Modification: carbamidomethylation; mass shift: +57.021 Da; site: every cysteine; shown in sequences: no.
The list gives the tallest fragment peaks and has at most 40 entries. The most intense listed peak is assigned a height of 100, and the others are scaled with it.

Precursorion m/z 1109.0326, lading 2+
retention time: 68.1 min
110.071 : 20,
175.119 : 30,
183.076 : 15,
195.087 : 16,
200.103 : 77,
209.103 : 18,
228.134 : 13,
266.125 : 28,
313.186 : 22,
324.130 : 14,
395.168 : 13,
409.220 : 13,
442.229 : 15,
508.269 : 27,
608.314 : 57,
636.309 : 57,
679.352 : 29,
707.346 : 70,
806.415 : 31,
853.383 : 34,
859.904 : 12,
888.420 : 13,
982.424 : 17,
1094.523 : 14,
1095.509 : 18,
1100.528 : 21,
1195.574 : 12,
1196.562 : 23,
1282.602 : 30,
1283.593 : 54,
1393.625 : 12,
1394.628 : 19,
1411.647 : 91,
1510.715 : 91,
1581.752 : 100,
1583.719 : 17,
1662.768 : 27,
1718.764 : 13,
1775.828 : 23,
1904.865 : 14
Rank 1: AQLEGHAVQSTLQ[Deamidated]SEEWFR (confidence 0.98)
PTMs: deamidation on Q13; Monoisotopic mass: 2216.0498 Da; Mass error: +0.4 ppm; Bond coverage: 14 of 18; Organism: Homo sapiens; Order not shown by the fragments: A1-Q2, S14-E16, W17-F18
Fragment assignments:
110.071 : 20 imm H,
175.119 : 30 y1,
183.076 : 15 b2-NH3,
195.087 : 16 int GH,
200.103 : 77 b2,
209.103 : 18 int HA,
228.134 : 13 int VQ,
266.125 : 28 int GHA,
313.186 : 22 b3,
324.130 : 14 int EGH,
395.168 : 13 int EGHA,
409.220 : 13 unassigned,
442.229 : 15 b4,
508.269 : 27 y3,
608.314 : 57 a6,
636.309 : 57 b6,
679.352 : 29 a7,
707.346 : 70 b7,
806.415 : 31 b8,
853.383 : 34 y6,
859.904 : 12 y14++,
888.420 : 13 y15++,
982.424 : 17 y7,
1094.523 : 14 unassigned,
1095.509 : 18 y8,
1100.528 : 21 precursor-NH3++,
1195.574 : 12 unassigned,
1196.562 : 23 y9,
1282.602 : 30 unassigned,
1283.593 : 54 y10,
1393.625 : 12 y11-H2O,
1394.628 : 19 y11-NH3,
1411.647 : 91 y11,
1510.715 : 91 y12,
1581.752 : 100 y13,
1583.719 : 17 unassigned,
1662.768 : 27 unassigned,
1718.764 : 13 unassigned,
1775.828 : 23 y15,
1904.865 : 14 y16

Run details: Organism: Homo sapiens. Protein cleavage by trypsin. Precursors were fragmented using HCD.